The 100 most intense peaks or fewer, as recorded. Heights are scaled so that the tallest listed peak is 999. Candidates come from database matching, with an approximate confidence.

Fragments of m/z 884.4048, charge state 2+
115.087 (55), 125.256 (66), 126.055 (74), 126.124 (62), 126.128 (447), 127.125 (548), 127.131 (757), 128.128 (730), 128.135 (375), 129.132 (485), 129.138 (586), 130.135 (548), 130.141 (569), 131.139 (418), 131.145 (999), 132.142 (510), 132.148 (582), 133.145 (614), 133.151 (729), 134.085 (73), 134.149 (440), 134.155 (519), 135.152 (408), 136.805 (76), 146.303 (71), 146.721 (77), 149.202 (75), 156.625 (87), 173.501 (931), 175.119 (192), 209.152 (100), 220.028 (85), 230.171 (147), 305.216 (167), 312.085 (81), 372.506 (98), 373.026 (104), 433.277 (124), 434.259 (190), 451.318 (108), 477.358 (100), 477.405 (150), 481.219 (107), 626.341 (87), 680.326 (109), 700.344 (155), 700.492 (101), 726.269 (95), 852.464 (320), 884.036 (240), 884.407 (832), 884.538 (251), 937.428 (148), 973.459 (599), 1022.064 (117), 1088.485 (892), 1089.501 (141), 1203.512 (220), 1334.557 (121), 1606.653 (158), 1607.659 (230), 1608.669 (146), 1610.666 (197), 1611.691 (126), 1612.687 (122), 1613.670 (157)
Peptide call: (+304.21)-EMN(+0.98)DAAMFYTNR
P(correct): 0.99
Competing matches: none
Modified residues: a TMTpro tag on the N-terminus and deamidation on N3 | Monoisotopic mass: 1766.7928 Da | Cleavages seen: 7 of 11 | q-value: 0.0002 | Taxon: Mus musculus | Precursor neutral mass: 1766.795 Da | Order not fixed by the main ion series: F8-N11
Annotation:
mz,ion
126.124,tag reporter
126.128,tag reporter
127.125,tag reporter
127.131,tag reporter
128.128,tag reporter
128.135,tag reporter
129.132,tag reporter
129.138,tag reporter
130.135,tag reporter
130.141,tag reporter
131.139,tag reporter
131.145,tag reporter
132.142,tag reporter
132.148,tag reporter
133.145,tag reporter
133.151,tag reporter
134.149,tag reporter
134.155,tag reporter
135.152,tag reporter
175.119,y1
305.216,cleaved tag
434.259,b1
680.326,b3
700.344,y5
884.407,p 2+
937.428,b6
973.459,y8
1088.485,y9
1203.512,y10
1334.557,y11

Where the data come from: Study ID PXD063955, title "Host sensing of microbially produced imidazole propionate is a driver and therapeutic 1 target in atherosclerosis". The sample material stems from Mus musculus. The sample was digested using trypsin. Acquired on Orbitrap Fusion with HCD.